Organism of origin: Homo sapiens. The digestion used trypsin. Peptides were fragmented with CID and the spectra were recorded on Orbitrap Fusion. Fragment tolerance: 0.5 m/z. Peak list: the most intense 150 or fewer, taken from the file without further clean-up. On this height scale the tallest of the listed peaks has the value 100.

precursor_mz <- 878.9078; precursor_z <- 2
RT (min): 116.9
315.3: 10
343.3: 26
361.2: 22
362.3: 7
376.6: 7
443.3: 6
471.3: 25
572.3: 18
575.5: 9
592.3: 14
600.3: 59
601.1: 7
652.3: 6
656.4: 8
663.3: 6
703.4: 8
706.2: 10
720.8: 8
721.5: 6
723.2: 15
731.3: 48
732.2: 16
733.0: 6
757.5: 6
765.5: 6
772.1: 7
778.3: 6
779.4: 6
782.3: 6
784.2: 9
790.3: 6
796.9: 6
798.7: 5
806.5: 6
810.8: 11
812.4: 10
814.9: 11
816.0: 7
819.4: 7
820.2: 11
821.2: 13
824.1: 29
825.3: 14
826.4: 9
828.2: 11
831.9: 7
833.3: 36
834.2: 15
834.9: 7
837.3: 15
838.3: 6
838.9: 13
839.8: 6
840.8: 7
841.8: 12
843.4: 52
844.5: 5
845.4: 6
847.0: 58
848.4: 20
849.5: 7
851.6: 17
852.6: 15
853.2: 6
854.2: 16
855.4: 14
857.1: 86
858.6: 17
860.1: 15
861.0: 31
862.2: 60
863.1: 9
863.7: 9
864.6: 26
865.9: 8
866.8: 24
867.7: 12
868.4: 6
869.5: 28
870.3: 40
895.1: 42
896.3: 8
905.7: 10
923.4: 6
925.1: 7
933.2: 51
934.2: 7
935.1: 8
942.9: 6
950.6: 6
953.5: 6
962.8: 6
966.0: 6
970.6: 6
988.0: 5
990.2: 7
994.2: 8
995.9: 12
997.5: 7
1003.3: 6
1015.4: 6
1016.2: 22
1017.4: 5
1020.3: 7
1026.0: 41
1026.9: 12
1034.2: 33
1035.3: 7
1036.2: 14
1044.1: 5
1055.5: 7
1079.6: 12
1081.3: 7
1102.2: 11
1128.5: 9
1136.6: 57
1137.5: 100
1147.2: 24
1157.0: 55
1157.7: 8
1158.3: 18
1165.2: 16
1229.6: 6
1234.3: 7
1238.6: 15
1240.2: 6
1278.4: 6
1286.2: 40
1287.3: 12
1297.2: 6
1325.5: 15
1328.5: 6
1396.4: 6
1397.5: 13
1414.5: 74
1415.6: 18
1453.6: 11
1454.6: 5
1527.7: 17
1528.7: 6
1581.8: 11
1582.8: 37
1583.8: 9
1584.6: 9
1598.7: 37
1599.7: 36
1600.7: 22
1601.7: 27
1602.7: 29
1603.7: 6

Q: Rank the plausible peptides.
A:
#1 [TMT6plex]-LQEMMATMC[Carbamidomethyl]QER 99%

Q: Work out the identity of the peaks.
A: 343.3 (b1+); 471.3 (b2+); 572.3 (a3+); 600.3 (b3+); 601.1 (b3+ isotope); 723.2 (y5+); 731.3 (b4+); 732.2 (b4+ isotope); 824.1 (y6+); 825.3 (y6+ isotope); 862.2 (b5+); 863.1 (b5+ isotope); 869.5 (parent-H2O++); 895.1 (y7+); 896.3 (y7+ isotope); 933.2 (b6+); 934.2 (b6+ isotope); 1016.2 (b7-H2O+); 1026.0 (y8+); 1026.9 (y8+ isotope); 1034.2 (b7+); 1035.3 (b7+ isotope); 1147.2 (b8-H2O+); 1157.0 (y9+); 1165.2 (b8+); 1286.2 (y10+); 1287.3 (y10+ isotope); 1325.5 (b9+); 1396.4 (y11-H2O+); 1414.5 (y11+); 1415.6 (y11+ isotope)